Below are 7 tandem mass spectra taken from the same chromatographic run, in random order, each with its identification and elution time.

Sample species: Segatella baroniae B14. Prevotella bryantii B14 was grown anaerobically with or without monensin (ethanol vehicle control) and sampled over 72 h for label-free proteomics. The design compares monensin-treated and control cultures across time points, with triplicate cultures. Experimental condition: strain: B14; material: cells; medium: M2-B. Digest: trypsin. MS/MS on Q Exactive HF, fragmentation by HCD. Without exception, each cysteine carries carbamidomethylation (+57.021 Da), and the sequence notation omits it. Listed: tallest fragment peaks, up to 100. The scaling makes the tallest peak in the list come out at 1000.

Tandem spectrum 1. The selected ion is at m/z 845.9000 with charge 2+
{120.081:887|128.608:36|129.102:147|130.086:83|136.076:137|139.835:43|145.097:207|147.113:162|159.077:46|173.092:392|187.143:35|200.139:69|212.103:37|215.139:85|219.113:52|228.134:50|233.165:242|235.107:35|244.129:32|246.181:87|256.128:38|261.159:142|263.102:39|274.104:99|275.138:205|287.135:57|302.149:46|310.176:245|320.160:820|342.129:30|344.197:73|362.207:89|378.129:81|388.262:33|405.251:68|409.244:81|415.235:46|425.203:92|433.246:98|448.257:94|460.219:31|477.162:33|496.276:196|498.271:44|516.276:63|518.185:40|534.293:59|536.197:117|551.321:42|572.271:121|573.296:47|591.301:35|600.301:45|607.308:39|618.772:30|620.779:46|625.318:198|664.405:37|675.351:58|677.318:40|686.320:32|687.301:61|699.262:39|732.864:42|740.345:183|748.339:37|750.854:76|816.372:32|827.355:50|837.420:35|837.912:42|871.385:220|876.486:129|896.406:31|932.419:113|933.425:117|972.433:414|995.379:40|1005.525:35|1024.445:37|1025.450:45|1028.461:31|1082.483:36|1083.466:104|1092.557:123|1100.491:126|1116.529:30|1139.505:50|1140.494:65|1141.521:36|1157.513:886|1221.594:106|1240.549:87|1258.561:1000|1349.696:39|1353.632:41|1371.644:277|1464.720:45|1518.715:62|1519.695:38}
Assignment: TAFLTGQTMDESYVK, 0.99
Identified fragments: y(1) +K (147.11) | y(2) +V (246.18) | y(3) +Y (409.24) | y(4) +S (496.28) | y(5) +E (625.32) | y(6) +D (740.35) | y(7) +M (871.39) | y(8) +T (972.43) | y(9) +Q (1100.49) | y(10) +G (1157.51) | y(11) +T (1258.56) | y(12) +L (1371.64) | y(12)(2+) (686.32) | y(13) +F (1518.72) | b(2) +TA (173.09) | b(3) +F (320.16) | b(4) +L (433.25) | b(5) +T (534.29) | y(1)-H2O (129.10) | y(1)-NH3 (130.09) | y(5)-H2O (607.31) | y(9)-H2O (1082.48) | y(9)-NH3 (1083.47) | y(10)-H2O (1139.51) | y(10)-NH3 (1140.49) | y(11)-H2O (1240.55) | y(11)-H2O(2+) (620.78) | y(12)-H2O (1353.63) | y(12)-H2O(2+) (677.32) | y(13)-H2O(2+) (750.85) | b(3)-H2O (302.15) | b(4)-H2O (415.24) | b(5)-H2O (516.28) | a(2) (145.10) | a(4) (405.25) | internal TG (159.08) | internal LT-CO (187.14) | internal LT (215.14) | internal AF (219.11) | internal FL-CO (233.17) | internal FL (261.16) | internal TGQ (287.14) | internal FLT-H2O (344.20) | internal FLT (362.21) | internal TMDE (477.16) | imm F (120.08) | imm Y (136.08)
RT: 60.7 min

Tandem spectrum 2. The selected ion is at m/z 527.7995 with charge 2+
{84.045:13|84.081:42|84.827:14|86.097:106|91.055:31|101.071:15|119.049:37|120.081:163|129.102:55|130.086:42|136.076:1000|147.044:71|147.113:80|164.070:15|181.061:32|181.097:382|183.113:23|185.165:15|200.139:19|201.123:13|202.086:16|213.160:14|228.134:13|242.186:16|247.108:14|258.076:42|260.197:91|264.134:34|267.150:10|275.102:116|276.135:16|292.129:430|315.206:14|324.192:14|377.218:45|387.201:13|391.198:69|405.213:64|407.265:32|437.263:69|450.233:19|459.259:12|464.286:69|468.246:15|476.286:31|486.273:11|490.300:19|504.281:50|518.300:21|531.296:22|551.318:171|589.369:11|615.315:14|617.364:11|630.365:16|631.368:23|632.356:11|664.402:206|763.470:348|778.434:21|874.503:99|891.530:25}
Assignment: YQVLSGFLK, 0.99
Identified fragments: y(1) +K (147.11) | y(2) +L (260.20) | y(3) +F (407.27) | y(4) +G (464.29) | y(5) +S (551.32) | y(6) +L (664.40) | y(7) +V (763.47) | y(8) +Q (891.53) | b(2) +YQ (292.13) | b(3) +V (391.20) | b(4) +L (504.28) | y(1)-H2O (129.10) | y(1)-NH3 (130.09) | y(2)-H2O (242.19) | y(6)-NH3(2+) (324.19) | y(8)-NH3 (874.50) | y(8)-H2O(2+) (437.26) | b(2)-NH3 (275.10) | b(4)-H2O (486.27) | a(2) (264.13) | a(4) (476.29) | internal LS-H2O (183.11) | internal VL-CO (185.17) | internal QV-CO (200.14) | internal LS (201.12) | internal VL (213.16) | internal QV (228.13) | internal LSGF (405.21) | imm Q-NH3 (84.05) | imm K-NH3 (84.08) | imm L/I (86.10) | imm Q (101.07) | imm F (120.08) | imm Y (136.08)
RT: 68.2 min

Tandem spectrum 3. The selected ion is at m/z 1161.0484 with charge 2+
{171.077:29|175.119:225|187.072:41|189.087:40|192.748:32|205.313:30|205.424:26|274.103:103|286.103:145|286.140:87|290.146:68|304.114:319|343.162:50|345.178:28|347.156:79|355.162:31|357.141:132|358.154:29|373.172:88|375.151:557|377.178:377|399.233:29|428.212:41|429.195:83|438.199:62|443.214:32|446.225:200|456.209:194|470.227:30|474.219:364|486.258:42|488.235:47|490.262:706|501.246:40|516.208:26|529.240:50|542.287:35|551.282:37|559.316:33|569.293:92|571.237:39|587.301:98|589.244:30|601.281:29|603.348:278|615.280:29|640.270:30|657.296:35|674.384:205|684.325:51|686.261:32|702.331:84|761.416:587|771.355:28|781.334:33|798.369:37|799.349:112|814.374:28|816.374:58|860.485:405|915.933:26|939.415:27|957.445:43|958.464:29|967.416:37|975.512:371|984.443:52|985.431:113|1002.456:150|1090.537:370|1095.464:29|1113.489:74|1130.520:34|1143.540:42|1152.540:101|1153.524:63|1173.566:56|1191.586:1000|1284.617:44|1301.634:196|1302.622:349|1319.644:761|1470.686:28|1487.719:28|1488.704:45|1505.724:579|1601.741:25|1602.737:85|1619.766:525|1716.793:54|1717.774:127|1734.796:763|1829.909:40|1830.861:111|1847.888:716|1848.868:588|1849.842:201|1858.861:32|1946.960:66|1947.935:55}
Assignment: TSDAVLDNWQTDDVSAILSDR, 0.99
Identified fragments: y(1) +R (175.12) | y(2) +D (290.15) | y(3) +S (377.18) | y(4) +L (490.26) | y(5) +I (603.35) | y(6) +A (674.38) | y(7) +S (761.42) | y(8) +V (860.49) | y(9) +D (975.51) | y(10) +D (1090.54) | y(11) +T (1191.59) | y(12) +Q (1319.64) | y(13) +W (1505.72) | y(14) +N (1619.77) | y(15) +D (1734.80) | y(16) +L (1847.89) | y(17) +V (1946.96) | b(2) +TS (189.09) | b(3) +D (304.11) | b(4) +A (375.15) | b(5) +V (474.22) | b(6) +L (587.30) | b(7) +D (702.33) | b(8) +N (816.37) | b(9) +W (1002.46) | b(10) +Q (1130.52) | y(11)-H2O (1173.57) | y(12)-H2O (1301.63) | y(12)-NH3 (1302.62) | y(13)-H2O (1487.72) | y(13)-NH3 (1488.70) | y(14)-NH3 (1602.74) | y(15)-H2O (1716.79) | y(15)-NH3 (1717.77) | y(16)-NH3 (1830.86) | y(16)-NH3(2+) (915.93) | b(2)-H2O (171.08) | b(3)-H2O (286.10) | b(4)-H2O (357.14) | b(5)-H2O (456.21) | b(6)-H2O (569.29) | b(7)-H2O (684.33) | b(8)-H2O (798.37) | b(8)-NH3 (799.35) | b(9)-H2O (984.44) | b(9)-NH3 (985.43) | b(10)-NH3 (1113.49) | a(4) (347.16) | a(5) (446.23) | p-NH3(2+) (1152.54) | internal DA (187.07) | internal SDA (274.10) | internal DAV (286.14) | internal LDN (343.16) | internal SDAV (373.17) | internal LDNW (529.24)
RT: 78.0 min

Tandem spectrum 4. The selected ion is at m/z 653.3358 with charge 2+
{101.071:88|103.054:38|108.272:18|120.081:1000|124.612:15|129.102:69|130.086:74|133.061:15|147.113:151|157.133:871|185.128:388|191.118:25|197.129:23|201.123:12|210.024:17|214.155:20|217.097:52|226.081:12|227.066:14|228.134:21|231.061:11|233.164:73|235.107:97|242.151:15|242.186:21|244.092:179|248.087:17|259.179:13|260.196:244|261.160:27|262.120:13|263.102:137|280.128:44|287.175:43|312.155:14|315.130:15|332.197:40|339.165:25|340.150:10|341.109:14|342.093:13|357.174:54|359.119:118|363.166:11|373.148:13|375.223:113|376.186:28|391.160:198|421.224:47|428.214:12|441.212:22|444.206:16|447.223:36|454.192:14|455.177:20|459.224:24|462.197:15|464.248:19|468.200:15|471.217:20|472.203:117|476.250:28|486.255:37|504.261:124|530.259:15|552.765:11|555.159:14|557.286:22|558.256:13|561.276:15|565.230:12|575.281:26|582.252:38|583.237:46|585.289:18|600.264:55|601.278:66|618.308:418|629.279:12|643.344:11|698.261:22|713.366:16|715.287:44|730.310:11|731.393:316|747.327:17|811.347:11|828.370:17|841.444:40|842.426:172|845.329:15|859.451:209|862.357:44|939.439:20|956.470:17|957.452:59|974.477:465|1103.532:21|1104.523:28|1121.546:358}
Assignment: ALFDQINEDIK, 0.99
Identified fragments: y(1) +K (147.11) | y(2) +I (260.20) | y(3) +D (375.22) | y(4) +E (504.26) | y(5) +N (618.31) | y(6) +I (731.39) | y(7) +Q (859.45) | y(8) +D (974.48) | y(9) +F (1121.55) | y(9)(2+) (561.28) | b(2) +AL (185.13) | b(3) +F (332.20) | b(4) +D (447.22) | b(5) +Q (575.28) | y(1)-H2O (129.10) | y(1)-NH3 (130.09) | y(2)-H2O (242.19) | y(4)-H2O (486.26) | y(5)-NH3 (601.28) | y(7)-H2O (841.44) | y(7)-NH3 (842.43) | y(7)-H2O(2+) (421.22) | y(8)-H2O (956.47) | y(8)-NH3 (957.45) | y(9)-H2O (1103.53) | y(9)-NH3 (1104.52) | y(9)-NH3(2+) (552.77) | b(5)-NH3 (558.26) | a(2) (157.13) | internal QI-CO (214.16) | internal IN (228.13) | internal LF-CO (233.16) | internal FD-CO (235.11) | internal QI (242.15) | internal DQ (244.09) | internal LF (261.16) | internal FD (263.10) | internal NED-H2O (341.11) | internal DQI (357.17) | internal NED (359.12) | internal LFD (376.19) | internal FDQ (391.16) | internal DQIN (471.22) | internal INED (472.20) | imm Q (101.07) | imm F (120.08)
RT: 65.0 min

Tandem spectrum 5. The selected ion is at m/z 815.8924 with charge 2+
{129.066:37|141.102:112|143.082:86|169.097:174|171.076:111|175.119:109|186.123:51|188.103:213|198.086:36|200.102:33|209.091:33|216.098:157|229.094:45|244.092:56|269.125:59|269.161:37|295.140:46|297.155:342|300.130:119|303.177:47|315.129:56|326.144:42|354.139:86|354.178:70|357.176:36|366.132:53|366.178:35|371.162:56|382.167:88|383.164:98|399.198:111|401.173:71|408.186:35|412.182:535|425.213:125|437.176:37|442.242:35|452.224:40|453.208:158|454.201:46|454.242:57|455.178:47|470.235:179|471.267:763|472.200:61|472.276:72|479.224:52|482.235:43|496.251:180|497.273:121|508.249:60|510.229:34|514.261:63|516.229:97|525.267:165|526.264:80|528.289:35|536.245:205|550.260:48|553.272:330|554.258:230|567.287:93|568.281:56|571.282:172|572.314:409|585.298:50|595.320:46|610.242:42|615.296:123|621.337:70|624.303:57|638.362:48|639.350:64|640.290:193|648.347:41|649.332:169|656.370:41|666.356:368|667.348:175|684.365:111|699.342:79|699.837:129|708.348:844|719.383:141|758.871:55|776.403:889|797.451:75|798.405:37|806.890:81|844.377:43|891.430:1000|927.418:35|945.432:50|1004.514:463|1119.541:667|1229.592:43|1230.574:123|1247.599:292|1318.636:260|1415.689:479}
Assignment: NTPAQDIDGFTPAQR, 0.99
Identified fragments: y(1) +R (175.12) | y(2) +Q (303.18) | y(4) +PA (471.27) | y(5) +T (572.31) | y(6) +F (719.38) | y(7) +G (776.40) | y(8) +D (891.43) | y(9) +I (1004.51) | y(10) +D (1119.54) | y(11) +Q (1247.60) | y(11)(2+) (624.30) | y(12) +A (1318.64) | y(13) +P (1415.69) | y(13)(2+) (708.35) | y(14)(2+) +T (758.87) | b(2) +NT (216.10) | y(4)-NH3 (454.24) | y(11)-H2O (1229.59) | y(11)-NH3 (1230.57) | y(11)-H2O(2+) (615.30) | y(13)-H2O(2+) (699.34) | y(13)-NH3(2+) (699.84) | b(2)-H2O (198.09) | b(3)-H2O (295.14) | b(4)-H2O (366.18) | b(6)-NH3 (610.24) | a(2) (188.10) | p-H2O(2+) (806.89) | internal PA-CO (141.10) | internal PA (169.10) | internal AQ (200.10) | internal QD (244.09) | internal PAQ (297.16) | internal AQD (315.13) | internal QDI (357.18) | internal PAQD (412.18) | internal QDID (472.20) | internal PAQDI (525.27) | internal PAQDID (640.29)
RT: 53.9 min

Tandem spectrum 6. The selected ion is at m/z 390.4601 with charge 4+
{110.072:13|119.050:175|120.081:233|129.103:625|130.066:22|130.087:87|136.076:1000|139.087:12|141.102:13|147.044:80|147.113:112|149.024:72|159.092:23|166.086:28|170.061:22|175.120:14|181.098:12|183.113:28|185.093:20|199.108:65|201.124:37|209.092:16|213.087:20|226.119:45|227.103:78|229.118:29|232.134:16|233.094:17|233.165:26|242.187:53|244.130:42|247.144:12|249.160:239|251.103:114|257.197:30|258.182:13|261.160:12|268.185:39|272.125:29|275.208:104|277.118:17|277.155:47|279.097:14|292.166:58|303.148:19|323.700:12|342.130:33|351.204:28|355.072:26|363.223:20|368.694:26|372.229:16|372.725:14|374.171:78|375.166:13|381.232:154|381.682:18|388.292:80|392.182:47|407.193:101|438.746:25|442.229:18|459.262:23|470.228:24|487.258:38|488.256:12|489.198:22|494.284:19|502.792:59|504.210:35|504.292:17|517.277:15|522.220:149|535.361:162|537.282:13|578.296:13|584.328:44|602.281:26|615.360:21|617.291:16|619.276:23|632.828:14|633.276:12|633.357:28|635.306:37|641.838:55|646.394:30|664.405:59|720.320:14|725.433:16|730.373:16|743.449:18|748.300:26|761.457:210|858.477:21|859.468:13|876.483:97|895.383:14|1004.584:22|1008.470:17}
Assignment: YIDYKDPEFLKK, 0.99
Identified fragments: y(1) +K (147.11) | y(2) +K (275.21) | y(3) +L (388.29) | y(4) +F (535.36) | y(4)(2+) (268.19) | y(5) +E (664.41) | y(6) +P (761.46) | y(6)(2+) (381.23) | y(7) +D (876.48) | y(7)(2+) (438.75) | y(8) +K (1004.58) | y(8)(2+) (502.79) | y(9)(2+) +Y (584.33) | y(10)(2+) +D (641.84) | b(2) +YI (277.16) | b(3) +D (392.18) | y(1)-H2O (129.10) | y(1)-NH3 (130.09) | y(2)-H2O (257.20) | y(2)-NH3 (258.18) | y(5)-H2O (646.39) | y(5)-H2O(2+) (323.70) | y(6)-H2O (743.45) | y(6)-H2O(2+) (372.23) | y(7)-H2O (858.48) | y(8)-NH3(2+) (494.28) | y(10)-H2O(2+) (632.83) | b(3)-H2O (374.17) | a(2) (249.16) | internal DP-CO (185.09) | internal PE-CO (199.11) | internal ID-CO (201.12) | internal PE-H2O (209.09) | internal DP (213.09) | internal PE (227.10) | internal ID (229.12) | internal FL-CO (233.17) | internal LK (242.19) | internal KD (244.13) | internal DY-CO (251.10) | internal FL (261.16) | internal EF (277.12) | internal DY (279.10) | internal YK (292.17) | internal DPE (342.13) | internal DYK (407.19) | internal KDPE (470.23) | internal PEFL (487.26) | internal DPEF (489.20) | internal DYKD (522.22) | imm F (120.08) | imm Y (136.08)
RT: 52.2 min

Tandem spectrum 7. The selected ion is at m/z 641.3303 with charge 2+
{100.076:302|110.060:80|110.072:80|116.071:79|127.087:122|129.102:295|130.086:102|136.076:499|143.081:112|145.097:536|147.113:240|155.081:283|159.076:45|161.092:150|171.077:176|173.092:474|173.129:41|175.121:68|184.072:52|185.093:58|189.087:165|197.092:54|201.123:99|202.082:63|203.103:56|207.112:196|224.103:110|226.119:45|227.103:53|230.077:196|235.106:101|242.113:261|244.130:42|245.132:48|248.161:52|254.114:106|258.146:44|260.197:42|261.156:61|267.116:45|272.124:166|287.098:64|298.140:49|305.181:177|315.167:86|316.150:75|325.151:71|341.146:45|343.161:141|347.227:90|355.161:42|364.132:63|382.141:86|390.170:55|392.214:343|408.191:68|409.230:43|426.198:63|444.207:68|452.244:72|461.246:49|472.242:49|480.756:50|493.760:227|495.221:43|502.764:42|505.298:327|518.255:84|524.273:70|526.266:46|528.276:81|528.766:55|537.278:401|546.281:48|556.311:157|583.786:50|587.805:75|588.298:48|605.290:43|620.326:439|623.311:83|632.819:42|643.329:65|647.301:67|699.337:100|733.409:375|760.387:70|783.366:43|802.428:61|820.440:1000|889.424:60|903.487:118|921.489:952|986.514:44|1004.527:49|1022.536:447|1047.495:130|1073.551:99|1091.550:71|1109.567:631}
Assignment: ATSTTSLDLSGTK, 0.99
Identified fragments: y(1) +K (147.11) | y(2) +T (248.16) | y(3) +G (305.18) | y(4) +S (392.21) | y(5) +L (505.30) | y(6) +D (620.33) | y(7) +L (733.41) | y(8) +S (820.44) | y(9) +T (921.49) | y(9)(2+) (461.25) | y(10) +T (1022.54) | y(11) +S (1109.57) | b(2) +AT (173.09) | y(1)-H2O (129.10) | y(1)-NH3 (130.09) | y(8)-H2O (802.43) | y(9)-H2O(2+) (452.24) | y(10)-H2O (1004.53) | y(10)-H2O(2+) (502.76) | y(11)-H2O (1091.55) | y(11)-H2O(2+) (546.28) | b(2)-H2O (155.08) | b(3)-H2O (242.11) | b(4)-H2O (343.16) | b(5)-H2O (444.21) | a(2) (145.10) | p-NH3(2+) (632.82) | internal GT (159.08) | internal TS-CO (161.09) | internal TS-H2O (171.08) | internal SL-CO (173.13) | internal TT-H2O (185.09) | internal TS (189.09) | internal SL (201.12) | internal TT (203.10) | internal LSG (258.15) | internal SLD-H2O (298.14) | internal SLD (316.15)
RT: 43.2 min